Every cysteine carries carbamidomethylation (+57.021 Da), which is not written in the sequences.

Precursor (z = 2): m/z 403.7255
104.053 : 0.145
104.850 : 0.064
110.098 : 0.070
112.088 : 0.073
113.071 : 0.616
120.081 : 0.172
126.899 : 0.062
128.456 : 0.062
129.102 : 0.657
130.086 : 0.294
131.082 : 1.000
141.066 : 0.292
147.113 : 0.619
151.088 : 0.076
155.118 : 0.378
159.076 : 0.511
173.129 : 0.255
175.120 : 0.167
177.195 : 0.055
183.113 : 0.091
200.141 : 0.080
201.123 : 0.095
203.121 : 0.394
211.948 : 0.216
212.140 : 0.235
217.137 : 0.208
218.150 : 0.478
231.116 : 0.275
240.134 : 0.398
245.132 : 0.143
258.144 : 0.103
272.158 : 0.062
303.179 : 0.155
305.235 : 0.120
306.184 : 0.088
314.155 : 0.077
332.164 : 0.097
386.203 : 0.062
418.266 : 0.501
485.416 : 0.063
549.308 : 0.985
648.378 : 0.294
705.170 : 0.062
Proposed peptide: GTVMISAK, high
PTMs: none
Calculated monoisotopic mass: 805.4368 Da
Error: -0.4 ppm
Share of listed intensity explained: 70%
Backbone bonds with an ion: 5 of 7
Measured neutral mass: 805.436 Da
Order taken from the database: G1-T2, I5-S6
Identified fragments:
147.11  y1
218.15  y2
418.27  y4
549.31  y5
648.38  y6
159.08  b2
258.14  b3
129.10  y1-H2O
130.09  y1-NH3
200.14  y2-H2O
201.12  y2-NH3
141.07  b2-H2O
240.13  b3-H2O
131.08  a2
203.12  internal VM-CO
217.14  internal MI-CO
231.12  internal VM
245.13  internal MI
314.16  internal TVM-H2O
332.16  internal TVM
104.05  immonium M

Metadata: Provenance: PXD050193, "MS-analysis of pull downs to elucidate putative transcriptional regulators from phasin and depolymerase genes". Sample species: Cupriavidus necator H16. Promoter pull-down assays with crude protein extracts of a Ralstonia eutropha (Cupriavidus necator) H16-derived PHA copolymer-producing strain were used to find putative transcriptional regulators of the phasin gene phaP1 and the depolymerase genes phaZ3 and phaZ5. Extracts came from the growth phase (24 h, basal PHA) and the PHA-accumulation phase (72 h) on canola oil. The sample: strain: Re2058/pCB113 (derived from H16); material: promoter pull-down eluate from crude protein extract; medium: mineral salts medium with canola oil and urea; treatment: promoter DNA pull-down. The enzyme used for digestion was trypsin. The mass spectrometer used for acquisition was Q Exactive HF. Fragment m/z values are singly charged equivalents where a charge could be assigned, and as recorded otherwise.